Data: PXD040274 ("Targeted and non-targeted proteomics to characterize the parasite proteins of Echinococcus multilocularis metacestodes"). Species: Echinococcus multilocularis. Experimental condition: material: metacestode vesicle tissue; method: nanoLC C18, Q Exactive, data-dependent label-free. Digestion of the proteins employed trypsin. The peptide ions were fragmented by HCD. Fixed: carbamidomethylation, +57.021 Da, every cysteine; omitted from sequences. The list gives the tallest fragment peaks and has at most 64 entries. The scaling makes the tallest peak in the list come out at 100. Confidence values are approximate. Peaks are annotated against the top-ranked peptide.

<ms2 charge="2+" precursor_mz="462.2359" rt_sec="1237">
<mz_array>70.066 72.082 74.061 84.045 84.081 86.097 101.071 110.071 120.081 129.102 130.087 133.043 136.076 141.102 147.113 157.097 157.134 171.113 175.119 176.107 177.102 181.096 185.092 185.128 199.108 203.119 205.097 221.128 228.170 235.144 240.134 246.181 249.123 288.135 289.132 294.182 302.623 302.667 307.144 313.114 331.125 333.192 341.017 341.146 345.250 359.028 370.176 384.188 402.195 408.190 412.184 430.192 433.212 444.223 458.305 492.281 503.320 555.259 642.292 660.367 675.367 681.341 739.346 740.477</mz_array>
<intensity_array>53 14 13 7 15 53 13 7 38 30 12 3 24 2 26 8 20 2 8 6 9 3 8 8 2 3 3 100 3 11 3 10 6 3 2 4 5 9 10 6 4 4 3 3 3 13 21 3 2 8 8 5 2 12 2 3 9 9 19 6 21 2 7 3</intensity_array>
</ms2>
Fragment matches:
imm(P) 70.066
imm(L/I) 86.097
imm(F) 120.081
y1-18 129.102
y1 147.113
y6^2 370.176
a2 157.134
y5 642.292
imm(K-17) 84.081
imm(T) 74.061
y1-17 130.087
y2 307.144
y4 555.259
b2 185.128
y3 408.190
y6 739.346
imm(C(cam)) 133.043
int(PSFT) 433.212
y2-18 289.132
Peptide: LAPSFTCK (almost certain)
Mods: only the fixed ones | Monoisotopic mass: 922.4582 Da | Intensity explained: 48% | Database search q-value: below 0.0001 | From protein: Thioredoxin peroxidase (EmTRX, Q86M52) | Protein's organism: Echinococcus multilocularis | Measured neutral mass: 922.457 Da